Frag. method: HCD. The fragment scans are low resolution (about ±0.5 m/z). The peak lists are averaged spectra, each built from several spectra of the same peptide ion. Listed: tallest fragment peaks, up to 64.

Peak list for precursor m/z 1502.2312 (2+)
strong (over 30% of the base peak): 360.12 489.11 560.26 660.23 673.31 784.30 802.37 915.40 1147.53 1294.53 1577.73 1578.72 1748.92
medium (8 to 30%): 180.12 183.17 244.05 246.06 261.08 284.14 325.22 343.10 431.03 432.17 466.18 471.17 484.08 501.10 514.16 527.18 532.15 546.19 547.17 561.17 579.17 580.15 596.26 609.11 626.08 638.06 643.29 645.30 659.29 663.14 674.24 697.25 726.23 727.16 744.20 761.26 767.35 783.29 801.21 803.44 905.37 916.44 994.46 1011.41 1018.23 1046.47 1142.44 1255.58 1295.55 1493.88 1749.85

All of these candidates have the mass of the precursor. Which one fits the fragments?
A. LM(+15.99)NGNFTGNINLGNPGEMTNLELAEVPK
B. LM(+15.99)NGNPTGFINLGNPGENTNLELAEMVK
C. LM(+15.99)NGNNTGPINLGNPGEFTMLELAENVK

C, namely LM(+15.99)NGNNTGPINLGNPGEFTMLELAENVK. Counting the matched b and y ions gives 5 for A, 10 for B and 19 for C.

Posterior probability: 0.99
Assigned peaks:
246.06 y(2)
360.12 y(3)
489.11 y(4)
560.26 y(5)
673.31 y(6)
802.37 y(7)
1046.47 y(9)
1147.53 y(10)
1577.73 y(14)
1748.92 y(16)
261.08 b(2)
432.17 b(4)
546.19 b(5)
660.23 b(6)
761.26 b(7)
1142.44 b(11)
1255.58 b(12)
343.10 y(3)-NH3
471.17 y(4)-H2O
244.05 b(2)-NH3
643.29 b(6)-NH3
744.20 b(7)-NH3
801.21 b(8)-NH3
1011.41 b(10)-NH3
915.40 y(8) or b(9)
1294.53 y(11) or b(13)-H2O
561.17 y(5) 13C
674.24 y(6) 13C
803.44 y(7) 13C
1578.72 y(14) 13C
1749.85 y(16) 13C